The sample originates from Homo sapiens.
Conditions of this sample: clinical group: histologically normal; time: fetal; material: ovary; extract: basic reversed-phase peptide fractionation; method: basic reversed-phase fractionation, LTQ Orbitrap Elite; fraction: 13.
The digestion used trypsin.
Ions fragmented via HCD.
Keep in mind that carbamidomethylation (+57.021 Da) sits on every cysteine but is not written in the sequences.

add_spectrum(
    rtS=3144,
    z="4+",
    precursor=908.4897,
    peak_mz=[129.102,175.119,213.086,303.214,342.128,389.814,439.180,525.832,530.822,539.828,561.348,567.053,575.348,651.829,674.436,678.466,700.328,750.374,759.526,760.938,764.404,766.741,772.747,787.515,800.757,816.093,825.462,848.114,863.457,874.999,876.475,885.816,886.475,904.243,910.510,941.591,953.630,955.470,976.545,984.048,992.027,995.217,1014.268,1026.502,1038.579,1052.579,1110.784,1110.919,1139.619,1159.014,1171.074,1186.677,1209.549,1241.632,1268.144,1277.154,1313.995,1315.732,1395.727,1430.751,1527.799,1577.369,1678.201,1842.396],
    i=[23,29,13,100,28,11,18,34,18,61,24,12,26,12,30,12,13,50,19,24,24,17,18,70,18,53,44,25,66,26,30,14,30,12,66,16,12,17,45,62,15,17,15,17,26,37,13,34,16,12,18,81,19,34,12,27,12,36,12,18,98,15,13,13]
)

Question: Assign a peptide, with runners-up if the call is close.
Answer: RILYKLPGHAGSINEVAFHPDEPIIISASSDKR, probability 0.99

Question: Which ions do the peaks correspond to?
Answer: [(175.119, "y1"), (213.086, "int PD"), (303.214, "y2"), (342.128, "int PDE"), (439.180, "int PDEP"), (530.822, "b9-H2O++"), (539.828, "b9++"), (575.348, "b10++"), (674.436, "b5"), (750.374, "y7"), (759.526, "a6"), (760.938, "b14++"), (764.404, "y14++"), (772.747, "b21+++"), (787.515, "b6"), (825.462, "b15++"), (848.114, "b23+++"), (863.457, "y8"), (874.999, "b16++"), (885.816, "b24+++"), (904.243, "precursor-NH3++++"), (910.510, "b17++"), (941.591, "b8"), (976.545, "y9"), (984.048, "b18++"), (1052.579, "b19++"), (1186.677, "y11"), (1241.632, "y23++"), (1268.144, "y24-H2O++"), (1277.154, "y24++"), (1315.732, "y12"), (1430.751, "y13"), (1527.799, "y14")]

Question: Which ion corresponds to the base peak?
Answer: Peak at m/z 303.214, assigned y2: the last 2 residues (KR), charge 1+.

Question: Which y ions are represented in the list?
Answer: y1, y2, y7, y8, y9, y11, y12, y13, y14, y23 and y24.

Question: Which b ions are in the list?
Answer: b5, b6, b8, b9, b10, b14, b15, b16, b17, b18, b19, b21, b23 and b24.

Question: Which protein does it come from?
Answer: U5 small nuclear ribonucleoprotein 40 kDa protein (SNRNP40, Q96DI7), residues 318 to 350.